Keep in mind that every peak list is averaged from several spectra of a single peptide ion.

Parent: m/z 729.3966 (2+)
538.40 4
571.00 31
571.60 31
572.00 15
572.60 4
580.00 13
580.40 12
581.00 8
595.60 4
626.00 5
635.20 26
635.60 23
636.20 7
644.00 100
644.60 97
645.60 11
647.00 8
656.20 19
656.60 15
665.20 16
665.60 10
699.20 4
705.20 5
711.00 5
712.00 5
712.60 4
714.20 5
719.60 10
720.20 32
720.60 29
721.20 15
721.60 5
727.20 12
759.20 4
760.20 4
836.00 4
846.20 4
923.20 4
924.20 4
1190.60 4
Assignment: VAPPGLSHSPRPDK, 99%
PTMs: none
Elemental formula: C64H104N20O19
Calculated mass: 1456.7787 Da
Bond coverage: 4 of 13
Residues the ladder does not order: V1-A2, P4-H8, S9-D13
Labelled peaks: y12-18^2 635.60 | y12^2 644.60 | b13^2 656.60 | y6 699.20 | prec-18^2 720.20 | y11 1190.60

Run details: Sample: Danio rerio. Fragmentation type: CID. Fragment masses are of low resolution, good to about 0.5 m/z.